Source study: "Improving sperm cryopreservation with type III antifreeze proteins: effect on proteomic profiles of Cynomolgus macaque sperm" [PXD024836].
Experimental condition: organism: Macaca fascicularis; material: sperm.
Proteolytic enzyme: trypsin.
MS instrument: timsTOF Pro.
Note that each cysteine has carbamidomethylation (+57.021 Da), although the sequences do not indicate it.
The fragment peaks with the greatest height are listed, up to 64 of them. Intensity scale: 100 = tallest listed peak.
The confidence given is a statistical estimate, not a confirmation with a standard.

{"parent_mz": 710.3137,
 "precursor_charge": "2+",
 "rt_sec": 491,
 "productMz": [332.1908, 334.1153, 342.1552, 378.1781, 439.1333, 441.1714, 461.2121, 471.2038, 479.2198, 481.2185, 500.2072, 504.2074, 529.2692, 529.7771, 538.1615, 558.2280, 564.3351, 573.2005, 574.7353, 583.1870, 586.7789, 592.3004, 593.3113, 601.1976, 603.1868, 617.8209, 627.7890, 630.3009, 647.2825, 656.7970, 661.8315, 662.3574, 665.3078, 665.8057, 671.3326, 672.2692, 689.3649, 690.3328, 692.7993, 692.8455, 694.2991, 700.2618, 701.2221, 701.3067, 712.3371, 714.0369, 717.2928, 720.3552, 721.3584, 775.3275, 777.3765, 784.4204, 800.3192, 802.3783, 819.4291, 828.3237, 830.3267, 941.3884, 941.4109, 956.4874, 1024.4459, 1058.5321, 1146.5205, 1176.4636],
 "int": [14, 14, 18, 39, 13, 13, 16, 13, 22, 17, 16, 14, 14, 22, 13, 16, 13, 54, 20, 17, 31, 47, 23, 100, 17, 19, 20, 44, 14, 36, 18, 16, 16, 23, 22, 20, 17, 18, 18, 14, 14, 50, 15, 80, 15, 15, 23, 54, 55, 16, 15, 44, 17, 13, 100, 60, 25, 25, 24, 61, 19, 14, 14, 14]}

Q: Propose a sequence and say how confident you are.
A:
- CSDTHVQLTCAK - high, 99%

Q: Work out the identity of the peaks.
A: 378.1781 (y3); 461.2121 (y4-H2O); 471.2038 (b8^2); 479.2198 (y4); 529.2692 (y9^2); 573.2005 (a5); 583.1870 (b5-H2O); 586.7789 (y10^2); 592.3004 (y5); 601.1976 (b5); 630.3009 (y11^2); 672.2692 (a6); 700.2618 (b6); 701.3067 (precursor-H2O^2); 720.3552 (y6); 819.4291 (y7); 828.3237 (b7); 941.4109 (b8); 956.4874 (y8); 1024.4459 (b9-H2O)

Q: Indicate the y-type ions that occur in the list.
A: y3, y4, y5, y6, y7, y8, y9, y10 and y11.

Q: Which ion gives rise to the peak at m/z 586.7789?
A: m/z 586.7789: y10^2, the last 10 residues (DTHVQLTCAK), charge 2+.